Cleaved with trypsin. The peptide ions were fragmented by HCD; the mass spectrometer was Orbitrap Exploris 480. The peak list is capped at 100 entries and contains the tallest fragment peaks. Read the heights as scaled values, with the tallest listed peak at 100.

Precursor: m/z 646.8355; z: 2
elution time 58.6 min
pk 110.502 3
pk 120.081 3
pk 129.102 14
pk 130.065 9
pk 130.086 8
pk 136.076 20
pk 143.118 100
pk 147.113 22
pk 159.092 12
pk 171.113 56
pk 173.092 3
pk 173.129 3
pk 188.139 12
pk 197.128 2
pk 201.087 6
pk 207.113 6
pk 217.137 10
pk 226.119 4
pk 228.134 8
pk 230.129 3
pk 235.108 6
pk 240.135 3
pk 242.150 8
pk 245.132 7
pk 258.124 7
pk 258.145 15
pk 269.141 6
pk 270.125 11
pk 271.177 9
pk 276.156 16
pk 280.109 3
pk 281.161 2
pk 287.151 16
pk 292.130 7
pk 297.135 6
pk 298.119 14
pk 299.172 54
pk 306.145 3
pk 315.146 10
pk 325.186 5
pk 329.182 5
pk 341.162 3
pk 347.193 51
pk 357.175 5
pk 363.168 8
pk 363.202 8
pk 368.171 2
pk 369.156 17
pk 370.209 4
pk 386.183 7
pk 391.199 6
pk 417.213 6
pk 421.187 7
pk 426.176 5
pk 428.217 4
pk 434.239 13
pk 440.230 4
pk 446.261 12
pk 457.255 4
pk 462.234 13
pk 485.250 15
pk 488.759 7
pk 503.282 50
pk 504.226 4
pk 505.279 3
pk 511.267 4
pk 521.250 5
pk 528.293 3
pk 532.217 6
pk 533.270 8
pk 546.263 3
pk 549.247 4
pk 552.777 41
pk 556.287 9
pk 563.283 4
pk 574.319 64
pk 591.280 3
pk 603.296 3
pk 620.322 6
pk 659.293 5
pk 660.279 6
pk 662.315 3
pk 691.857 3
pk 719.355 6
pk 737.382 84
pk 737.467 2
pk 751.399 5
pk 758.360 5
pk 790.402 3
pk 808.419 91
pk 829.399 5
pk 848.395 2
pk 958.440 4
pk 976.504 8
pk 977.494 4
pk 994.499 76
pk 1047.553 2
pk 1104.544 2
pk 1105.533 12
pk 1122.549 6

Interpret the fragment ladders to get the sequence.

The precursor is at m/z 646.8355, its charge is 2+, and its neutral mass is 1291.656 Da.

y series, C-terminal end first, starting from the mass of water plus a proton (19.018):
y1 147.113: +128.095 = K
y2 276.156: +129.043 = E
y3 347.193: +71.037 = A
y4 446.261: +99.068 = V
y5 503.282: +57.021 = G
y6 574.319: +71.037 = A
y7 737.382: +163.063 = Y
y8 808.419: +71.037 = A
y9 994.499: +186.080 = W
y10 1122.549: +128.050 = Q
The whole peptide (MH+) lies 170.11 above the last y ion, matching a gap (could be A + V, or G + L/I, in either order)

The b series goes from the N-terminus, and its starting value is a proton (1.007):
b2 171.113: +170.106 = a gap (could be A + V, or G + L/I, in either order)
b3 299.172: +128.059 = Q
b4 485.250: +186.078 = W
b5 556.287: +71.037 = A
b6 719.355: +163.068 = Y

From these steps alone: [gap 170.106]QWAYAGVAEK.

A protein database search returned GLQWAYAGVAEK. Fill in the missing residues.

170.106 = GL (calculated 170.106)
The whole peptide comes to 1291.656 Da, against 1291.656 measured.

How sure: confident
Peak assignments:
147.113: y1+
276.156: y2+
347.193: y3+
446.261: y4+
503.282: y5+
574.319: y6+
737.382: y7+
808.419: y8+
994.499: y9+
1122.549: y10+
171.113: b2+
299.172: b3+
485.250: b4+
556.287: b5+
719.355: b6+
129.102: y1-H2O+
130.086: y1-NH3+
258.145: y2-H2O+
329.182: y3-H2O+
1104.544: y10-H2O+
1105.533: y10-NH3+
552.777: y10-H2O++
281.161: b3-H2O+
829.399: b8-H2O+
143.118: a2+
271.177: a3+
457.255: a4+
528.293: a5+
173.092: AE-CO internal
201.087: AE internal
207.113: AY-CO internal
228.134: AGV internal
230.129: WA-CO internal
235.108: AY internal
242.150: LQ internal
258.124: WA internal
287.151: QW-CO internal
292.130: YAG internal
306.145: AYA internal
315.146: QW internal
357.175: GVAE internal
363.168: AYAG internal
386.183: QWA internal
391.199: YAGV internal
421.187: WAY internal
549.247: QWAY internal
136.076: imm Y
159.092: imm W